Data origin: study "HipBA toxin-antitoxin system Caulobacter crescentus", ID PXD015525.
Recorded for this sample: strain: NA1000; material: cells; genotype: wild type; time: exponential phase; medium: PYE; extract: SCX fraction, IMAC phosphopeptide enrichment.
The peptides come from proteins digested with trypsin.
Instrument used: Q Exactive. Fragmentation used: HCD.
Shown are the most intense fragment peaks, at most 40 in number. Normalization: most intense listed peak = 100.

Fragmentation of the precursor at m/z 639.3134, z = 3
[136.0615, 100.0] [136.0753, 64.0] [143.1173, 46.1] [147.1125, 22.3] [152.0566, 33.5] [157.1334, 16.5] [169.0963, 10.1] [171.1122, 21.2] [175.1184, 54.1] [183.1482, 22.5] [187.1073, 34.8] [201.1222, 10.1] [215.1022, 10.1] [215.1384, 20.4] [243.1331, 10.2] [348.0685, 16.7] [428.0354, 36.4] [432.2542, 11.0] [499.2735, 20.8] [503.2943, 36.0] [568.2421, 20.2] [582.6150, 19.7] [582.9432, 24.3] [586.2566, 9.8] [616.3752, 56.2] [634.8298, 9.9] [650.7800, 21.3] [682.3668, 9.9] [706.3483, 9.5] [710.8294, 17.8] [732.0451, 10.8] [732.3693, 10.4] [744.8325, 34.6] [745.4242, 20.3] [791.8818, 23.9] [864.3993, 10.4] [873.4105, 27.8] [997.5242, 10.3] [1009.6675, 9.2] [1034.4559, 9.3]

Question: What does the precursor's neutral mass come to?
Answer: 1914.918 Da [(m/z − 1.00728) × 3].

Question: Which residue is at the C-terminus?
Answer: Arginine [R].

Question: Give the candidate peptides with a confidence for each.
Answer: GLYGDHYLDHELAAVSR
Reliability: very high
Next best: none

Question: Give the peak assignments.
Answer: 175.1184 -> y1 | 432.2542 -> y4 | 503.2943 -> y5 | 616.3752 -> y6 | 745.4242 -> y7 | 791.8818 -> y14++ | 873.4105 -> y15++ | 582.6150 -> y15+++ | 171.1122 -> b2 | 1034.4559 -> b9 | 586.2566 -> b10++ | 650.7800 -> b11++ | 864.3993 -> y15-H2O++ | 143.1173 -> a2 | 169.0963 -> int(VS-H2O) | 187.1073 -> int(VS) | 215.1384 -> int(EL-CO) | 243.1331 -> int(EL) | 136.0753 -> imm. Y